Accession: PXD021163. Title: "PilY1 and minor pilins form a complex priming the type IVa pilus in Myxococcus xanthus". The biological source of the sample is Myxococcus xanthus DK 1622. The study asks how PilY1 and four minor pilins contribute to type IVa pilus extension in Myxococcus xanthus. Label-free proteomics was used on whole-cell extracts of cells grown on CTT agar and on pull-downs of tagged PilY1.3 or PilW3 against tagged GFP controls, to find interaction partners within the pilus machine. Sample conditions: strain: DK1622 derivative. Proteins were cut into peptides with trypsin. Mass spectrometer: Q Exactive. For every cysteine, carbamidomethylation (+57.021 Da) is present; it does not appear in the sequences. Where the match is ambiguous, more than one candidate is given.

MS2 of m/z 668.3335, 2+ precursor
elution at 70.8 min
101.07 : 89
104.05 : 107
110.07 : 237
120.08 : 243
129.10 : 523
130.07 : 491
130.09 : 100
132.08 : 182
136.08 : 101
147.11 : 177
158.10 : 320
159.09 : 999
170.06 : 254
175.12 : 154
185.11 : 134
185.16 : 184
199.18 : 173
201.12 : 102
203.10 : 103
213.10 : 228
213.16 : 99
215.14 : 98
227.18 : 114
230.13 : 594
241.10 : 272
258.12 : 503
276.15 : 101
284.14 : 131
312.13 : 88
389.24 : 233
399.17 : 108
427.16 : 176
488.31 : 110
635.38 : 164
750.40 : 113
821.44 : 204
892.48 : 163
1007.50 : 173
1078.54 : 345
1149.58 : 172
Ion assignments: 147.11 = y1 +K | 276.15 = y2 +E | 389.24 = y3 +L | 488.31 = y4 +V | 635.38 = y5 +F | 750.40 = y6 +D | 821.44 = y7 +A | 892.48 = y8 +A | 1007.50 = y9 +D | 1078.54 = y10 +A | 1149.58 = y11 +A | 258.12 = b2 +WA | 129.10 = y1-18 | 130.09 = y1-17 | 230.13 = a2 | 185.16 = int(VL-28) | 213.16 = int(VL) | 120.08 = Imm-F | 159.09 = Imm-W
Assignment: WAADAADFVLEK
P(correct): 0.99
Mods: none; Chemical formula: C62H90N14O19; Monoisotopic mass: 1334.6507 Da; Error: +1.3 ppm; Matched intensity: 59%; Source protein: Spermatogenesis-associated protein 20-like TRX domain-containing protein (MXAN_5954, Q1CZT2); Organism: Myxococcus xanthus; Order not shown by the fragments: none